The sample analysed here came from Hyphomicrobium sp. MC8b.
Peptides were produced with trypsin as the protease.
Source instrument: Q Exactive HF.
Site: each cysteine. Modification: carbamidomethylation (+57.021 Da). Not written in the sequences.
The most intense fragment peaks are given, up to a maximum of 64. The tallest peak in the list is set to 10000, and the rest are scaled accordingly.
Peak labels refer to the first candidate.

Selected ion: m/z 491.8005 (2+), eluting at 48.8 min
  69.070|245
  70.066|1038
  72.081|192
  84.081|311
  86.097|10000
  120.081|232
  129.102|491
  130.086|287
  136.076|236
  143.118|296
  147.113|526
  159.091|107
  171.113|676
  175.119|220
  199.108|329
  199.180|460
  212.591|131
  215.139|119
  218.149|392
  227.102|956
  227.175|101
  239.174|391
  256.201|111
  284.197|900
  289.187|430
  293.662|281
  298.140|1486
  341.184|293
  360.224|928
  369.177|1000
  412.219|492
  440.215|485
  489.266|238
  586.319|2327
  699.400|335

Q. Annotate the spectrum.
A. 147.113: y1, 218.149: y2, 289.187: y3, 360.224: y4, 489.266: y5, 586.319: y6, 293.662: y6++, 699.400: y7, 171.113: b2, 284.197: b3, 129.102: y1-H2O, 130.086: y1-NH3, 143.118: a2, 256.201: a3, 199.108: internal PE-CO, 199.180: internal II-CO, 227.102: internal PE, 227.175: internal II, 298.140: internal PEA, 369.177: internal PEAA, 440.215: internal PEAAA, 70.066: imm P, 84.081: imm K-NH3, 86.097: imm L/I

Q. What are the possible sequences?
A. IGIIPEAAAK
Conf.: 99%